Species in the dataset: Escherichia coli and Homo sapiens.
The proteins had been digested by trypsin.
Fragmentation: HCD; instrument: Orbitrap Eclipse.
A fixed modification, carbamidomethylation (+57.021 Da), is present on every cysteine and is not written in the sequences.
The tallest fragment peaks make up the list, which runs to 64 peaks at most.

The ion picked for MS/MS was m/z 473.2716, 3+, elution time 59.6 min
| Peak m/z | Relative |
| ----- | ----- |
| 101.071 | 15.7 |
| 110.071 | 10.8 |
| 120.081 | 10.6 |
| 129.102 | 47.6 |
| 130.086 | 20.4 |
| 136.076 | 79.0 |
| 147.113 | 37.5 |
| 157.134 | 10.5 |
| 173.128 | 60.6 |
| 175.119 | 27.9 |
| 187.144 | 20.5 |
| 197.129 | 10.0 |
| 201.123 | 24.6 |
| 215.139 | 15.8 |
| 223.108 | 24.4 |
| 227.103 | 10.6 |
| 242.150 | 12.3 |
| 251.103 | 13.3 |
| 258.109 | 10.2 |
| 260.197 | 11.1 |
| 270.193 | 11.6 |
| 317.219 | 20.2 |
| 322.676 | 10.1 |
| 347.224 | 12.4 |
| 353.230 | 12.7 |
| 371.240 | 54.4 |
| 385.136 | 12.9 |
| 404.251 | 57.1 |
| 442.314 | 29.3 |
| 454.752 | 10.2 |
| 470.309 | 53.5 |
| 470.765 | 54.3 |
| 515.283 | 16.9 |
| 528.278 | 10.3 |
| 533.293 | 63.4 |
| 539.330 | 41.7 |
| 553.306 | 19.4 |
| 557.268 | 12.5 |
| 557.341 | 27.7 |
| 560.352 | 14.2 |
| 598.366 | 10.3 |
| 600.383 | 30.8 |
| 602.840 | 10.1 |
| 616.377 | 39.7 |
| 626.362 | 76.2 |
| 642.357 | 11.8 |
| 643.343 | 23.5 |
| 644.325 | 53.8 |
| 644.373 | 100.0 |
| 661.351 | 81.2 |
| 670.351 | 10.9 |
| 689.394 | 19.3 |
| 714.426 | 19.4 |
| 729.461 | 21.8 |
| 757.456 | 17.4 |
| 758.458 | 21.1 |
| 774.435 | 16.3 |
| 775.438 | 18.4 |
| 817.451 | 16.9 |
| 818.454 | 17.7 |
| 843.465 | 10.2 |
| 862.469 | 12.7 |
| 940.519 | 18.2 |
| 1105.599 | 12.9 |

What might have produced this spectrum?
RLTVSSLQESGLK [confident]

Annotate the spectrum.
mz,ion
101.071,imm. Q
129.102,y1-H2O
130.086,y1-NH3
147.113,y1
173.128,internal TV-CO
187.144,internal LT-CO
197.129,internal LT-H2O
201.123,internal TV
215.139,internal LT
242.150,internal LQ
258.109,internal QE
260.197,y2
270.193,b2
317.219,y3
353.230,b3-H2O
371.240,b3
404.251,y4
442.314,a4
470.309,b4
515.283,y5-H2O
533.293,y5
539.330,b5-H2O
557.341,b5
616.377,a6
626.362,b6-H2O
643.343,y6-H2O
644.325,y6-NH3
644.373,b6
661.351,y6
729.461,a7
757.456,b7
774.435,y7
843.465,y8-H2O